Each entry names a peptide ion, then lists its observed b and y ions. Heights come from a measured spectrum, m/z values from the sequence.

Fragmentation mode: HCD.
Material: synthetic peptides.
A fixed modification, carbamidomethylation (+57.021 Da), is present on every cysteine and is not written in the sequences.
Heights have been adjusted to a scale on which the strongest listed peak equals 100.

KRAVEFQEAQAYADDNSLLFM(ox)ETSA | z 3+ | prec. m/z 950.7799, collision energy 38
{"mz": 177.087, "int": 100} y2
{"mz": 278.135, "int": 16} y3
{"mz": 285.203, "int": 6} b2
{"mz": 356.240, "int": 10} b3
{"mz": 430.243, "int": 10} b7(2+)
{"mz": 455.309, "int": 24} b4
{"mz": 494.764, "int": 13} b8(2+)
{"mz": 530.283, "int": 12} b9(2+)
{"mz": 554.213, "int": 9} y5
{"mz": 584.352, "int": 35} b5
{"mz": 594.312, "int": 12} b10(2+)
{"mz": 629.831, "int": 15} b11(2+)
{"mz": 711.362, "int": 11} b12(2+)
{"mz": 731.420, "int": 12} b6
{"mz": 746.881, "int": 10} b13(2+)
{"mz": 804.394, "int": 9} b14(2+)
{"mz": 859.478, "int": 22} b7
{"mz": 918.929, "int": 9} b16(2+)
{"mz": 962.445, "int": 8} b17(2+)
{"mz": 988.521, "int": 30} b8
{"mz": 1059.558, "int": 24} b9
{"mz": 1187.617, "int": 11} b10

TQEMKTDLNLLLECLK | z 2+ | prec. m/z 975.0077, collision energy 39
{"mz": 147.113, "int": 28} y1
{"mz": 230.114, "int": 100} b2
{"mz": 260.197, "int": 16} y2
{"mz": 359.156, "int": 65} b3
{"mz": 420.228, "int": 42} y3
{"mz": 531.250, "int": 15} b9(2+)
{"mz": 549.270, "int": 19} y4
{"mz": 587.792, "int": 9} b10(2+)
{"mz": 662.354, "int": 28} y5
{"mz": 888.522, "int": 7} y7
{"mz": 947.450, "int": 10} b8
{"mz": 1002.565, "int": 7} y8
{"mz": 1061.493, "int": 9} b9

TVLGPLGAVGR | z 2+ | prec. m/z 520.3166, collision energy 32
{"mz": 175.119, "int": 12} y1
{"mz": 201.123, "int": 96} b2
{"mz": 232.140, "int": 3} y2
{"mz": 314.207, "int": 9} b3
{"mz": 331.209, "int": 4} y3
{"mz": 335.206, "int": 71} y7(2+)
{"mz": 363.716, "int": 18} y8(2+)
{"mz": 371.229, "int": 5} b4
{"mz": 402.246, "int": 6} y4
{"mz": 420.259, "int": 14} y9(2+)
{"mz": 459.267, "int": 44} y5
{"mz": 572.352, "int": 12} y6
{"mz": 669.404, "int": 54} y7
{"mz": 726.426, "int": 100} y8
{"mz": 839.510, "int": 97} y9

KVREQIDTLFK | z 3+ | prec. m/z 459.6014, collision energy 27
{"mz": 147.113, "int": 29} y1
{"mz": 257.161, "int": 2} b4(2+)
{"mz": 294.181, "int": 19} y2
{"mz": 321.190, "int": 2} b5(2+)
{"mz": 368.716, "int": 2} y6(2+)
{"mz": 377.732, "int": 6} b6(2+)
{"mz": 407.265, "int": 3} y3
{"mz": 435.246, "int": 10} b7(2+)
{"mz": 485.769, "int": 17} b8(2+)
{"mz": 508.313, "int": 18} y4
{"mz": 542.311, "int": 30} b9(2+)
{"mz": 575.317, "int": 20} y9(2+)
{"mz": 615.846, "int": 11} b10(2+)
{"mz": 623.340, "int": 28} y5
{"mz": 624.851, "int": 100} y10(2+)
{"mz": 641.373, "int": 4} b5
{"mz": 736.424, "int": 6} y6
{"mz": 754.457, "int": 10} b6
{"mz": 869.484, "int": 2} b7
{"mz": 970.532, "int": 5} b8
{"mz": 1083.616, "int": 7} b9

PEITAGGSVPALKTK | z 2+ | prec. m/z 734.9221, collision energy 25
{"mz": 147.113, "int": 6} y1
{"mz": 227.103, "int": 78} b2
{"mz": 248.160, "int": 21} y2
{"mz": 340.187, "int": 65} b3
{"mz": 376.255, "int": 16} y3
{"mz": 441.234, "int": 26} b4
{"mz": 489.340, "int": 6} y4
{"mz": 512.271, "int": 32} b5
{"mz": 514.809, "int": 4} y11(2+)
{"mz": 565.332, "int": 8} y12(2+)
{"mz": 569.293, "int": 9} b6
{"mz": 621.874, "int": 35} y13(2+)
{"mz": 626.314, "int": 6} b7
{"mz": 657.429, "int": 62} y6
{"mz": 661.869, "int": 7} b14(2+)
{"mz": 686.396, "int": 9} y14(2+)
{"mz": 713.346, "int": 7} b8
{"mz": 756.498, "int": 10} y7
{"mz": 812.415, "int": 14} b9
{"mz": 843.530, "int": 15} y8
{"mz": 900.551, "int": 25} y9
{"mz": 957.573, "int": 100} y10
{"mz": 980.505, "int": 2} b11
{"mz": 1028.610, "int": 53} y11
{"mz": 1093.589, "int": 6} b12
{"mz": 1129.658, "int": 66} y12
{"mz": 1221.684, "int": 7} b13
{"mz": 1242.742, "int": 24} y13
{"mz": 1371.784, "int": 2} y14

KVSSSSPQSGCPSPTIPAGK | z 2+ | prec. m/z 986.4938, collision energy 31
{"mz": 147.113, "int": 2} y1
{"mz": 204.134, "int": 13} y2
{"mz": 228.171, "int": 1} b2
{"mz": 275.171, "int": 6} y3
{"mz": 315.203, "int": 3} b3
{"mz": 372.224, "int": 100} y4
{"mz": 402.235, "int": 1} b4
{"mz": 485.308, "int": 4} y5
{"mz": 489.267, "int": 2} b5
{"mz": 576.299, "int": 7} b6
{"mz": 586.356, "int": 1} y6
{"mz": 645.293, "int": 1} b13(2+)
{"mz": 673.352, "int": 2} b7
{"mz": 683.409, "int": 9} y7
{"mz": 698.848, "int": 2} y14(2+)
{"mz": 744.343, "int": 3} b15(2+)
{"mz": 801.410, "int": 4} b8
{"mz": 867.493, "int": 10} y9
{"mz": 888.442, "int": 3} b9
{"mz": 913.441, "int": 1} b19(2+)
{"mz": 945.464, "int": 2} b10
{"mz": 1027.524, "int": 2} y10
{"mz": 1084.546, "int": 3} y11
{"mz": 1105.494, "int": 13} b11
{"mz": 1171.578, "int": 5} y12
{"mz": 1289.579, "int": 8} b13
{"mz": 1396.689, "int": 14} y14
{"mz": 1483.721, "int": 4} y15
{"mz": 1487.679, "int": 6} b15
{"mz": 1600.764, "int": 19} b16
{"mz": 1657.785, "int": 1} y17
{"mz": 1744.817, "int": 1} y18
{"mz": 1768.853, "int": 1} b18

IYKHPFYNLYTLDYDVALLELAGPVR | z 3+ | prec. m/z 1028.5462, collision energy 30
{"mz": 175.119, "int": 15} y1
{"mz": 277.155, "int": 5} b2
{"mz": 371.240, "int": 17} y3
{"mz": 405.250, "int": 2} b3
{"mz": 428.262, "int": 83} y4
{"mz": 499.299, "int": 51} y5
{"mz": 532.272, "int": 2} b8(2+)
{"mz": 542.309, "int": 6} b4
{"mz": 588.814, "int": 8} b9(2+)
{"mz": 612.383, "int": 45} y6
{"mz": 670.345, "int": 8} b10(2+)
{"mz": 720.869, "int": 12} b11(2+)
{"mz": 741.425, "int": 88} y7
{"mz": 777.411, "int": 8} b12(2+)
{"mz": 786.430, "int": 3} b6
{"mz": 834.925, "int": 22} b13(2+)
{"mz": 854.509, "int": 85} y8
{"mz": 916.456, "int": 6} b14(2+)
{"mz": 949.493, "int": 6} b7
{"mz": 967.594, "int": 70} y9
{"mz": 973.970, "int": 28} b15(2+)
{"mz": 1023.504, "int": 13} b16(2+)
{"mz": 1038.631, "int": 100} y10
{"mz": 1059.023, "int": 17} b17(2+)
{"mz": 1063.536, "int": 8} b8
{"mz": 1115.565, "int": 9} b18(2+)
{"mz": 1137.699, "int": 28} y11
{"mz": 1172.107, "int": 2} b19(2+)
{"mz": 1176.620, "int": 12} b9
{"mz": 1236.628, "int": 4} b20(2+)
{"mz": 1252.726, "int": 30} y12
{"mz": 1339.683, "int": 12} b10
{"mz": 1415.789, "int": 14} y13
{"mz": 1440.731, "int": 5} b11
{"mz": 1530.816, "int": 16} y14
{"mz": 1643.900, "int": 3} y15
{"mz": 1668.842, "int": 2} b13